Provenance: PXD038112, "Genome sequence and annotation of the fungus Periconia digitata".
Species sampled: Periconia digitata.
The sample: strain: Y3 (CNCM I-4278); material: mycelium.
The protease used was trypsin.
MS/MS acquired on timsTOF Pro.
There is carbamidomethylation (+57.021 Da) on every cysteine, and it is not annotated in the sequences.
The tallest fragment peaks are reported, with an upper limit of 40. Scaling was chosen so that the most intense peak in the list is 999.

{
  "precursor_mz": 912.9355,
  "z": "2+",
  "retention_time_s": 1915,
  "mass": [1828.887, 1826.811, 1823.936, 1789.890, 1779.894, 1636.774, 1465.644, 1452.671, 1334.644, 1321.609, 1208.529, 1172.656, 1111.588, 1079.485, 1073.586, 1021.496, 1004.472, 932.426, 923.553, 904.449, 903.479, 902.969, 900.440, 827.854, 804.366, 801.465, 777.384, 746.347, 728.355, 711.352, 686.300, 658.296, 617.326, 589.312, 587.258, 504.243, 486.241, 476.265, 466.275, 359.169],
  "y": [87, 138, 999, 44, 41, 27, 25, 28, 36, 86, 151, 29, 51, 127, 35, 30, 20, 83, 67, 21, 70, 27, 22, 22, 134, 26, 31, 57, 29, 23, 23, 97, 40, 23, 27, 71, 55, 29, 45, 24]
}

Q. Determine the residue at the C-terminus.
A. K, that is, lysine.

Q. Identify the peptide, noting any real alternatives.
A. STALMLEFQGEEEAAAK (confidence 0.99)

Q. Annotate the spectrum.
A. y8 (804.366), y9 (932.426), y10 (1079.485), y11 (1208.529), y12 (1321.609), y13 (1452.671), y15 (1636.774), b5 (504.243), b6 (617.326), b9 (1021.496), b13 (1465.644), b5-H2O (486.241), b7-H2O (728.355), b9-NH3 (1004.472)

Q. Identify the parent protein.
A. homoisocitrate dehydrogenase (PDIGIT_LOCUS9280, A0A9W4UGQ5), residues 307 to 323.

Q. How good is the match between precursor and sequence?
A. Computed m/z 912.9378, giving -2.6 ppm error.

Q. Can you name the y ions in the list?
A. y8, y9, y10, y11, y12, y13 and y15.